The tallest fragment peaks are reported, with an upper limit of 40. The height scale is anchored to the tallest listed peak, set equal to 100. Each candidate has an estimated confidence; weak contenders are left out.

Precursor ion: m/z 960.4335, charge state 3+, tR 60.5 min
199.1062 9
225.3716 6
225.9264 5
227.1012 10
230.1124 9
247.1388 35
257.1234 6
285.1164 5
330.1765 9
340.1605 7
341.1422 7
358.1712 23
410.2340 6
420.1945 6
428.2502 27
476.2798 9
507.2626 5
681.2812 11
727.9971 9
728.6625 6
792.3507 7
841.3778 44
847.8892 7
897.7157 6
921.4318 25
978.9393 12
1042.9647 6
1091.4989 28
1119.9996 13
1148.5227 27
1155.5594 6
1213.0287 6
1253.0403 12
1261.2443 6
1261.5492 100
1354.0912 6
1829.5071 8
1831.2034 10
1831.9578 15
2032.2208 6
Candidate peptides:
1. TAGQPEGGPGADFGQSCFPAEAGRDTLSR (confidence 90%)
Modified residues: none
Theoretical neutral mass: 2878.2940 Da
Backbone bonds with an ion: 13 of 28
Taxon: Homo sapiens
Order taken from the database: T1-A2, G10-A11, G14-D25, L27-R29
Annotated peaks: 476.28 is y4, 847.89 is y16^2, 921.43 is y17^2, 978.94 is y18^2, 1042.96 is y20^2, 1091.50 is y21^2, 1120.00 is y22^2, 1148.52 is y23^2, 1213.03 is y24^2, 1261.55 is y25^2, 1354.09 is y27^2, 230.11 is b3, 358.17 is b4, 1253.04 is b26^2, 1155.56 is y11-NH3, 340.16 is b4-H2O, 341.14 is b4-NH3, 681.28 is b8-NH3, 330.18 is a4, 199.11 is internal PE-CO, 227.10 is internal PE, 257.12 is internal AGQ

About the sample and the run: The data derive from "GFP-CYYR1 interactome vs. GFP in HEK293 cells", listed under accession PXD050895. Species sampled: Homo sapiens. Sample conditions: strain: HEK293; material: cell lysate; extract: GFP-Trap affinity pull-down. For digestion, trypsin was used. The instrument was Q Exactive HF-X, and the fragmentation method was HCD.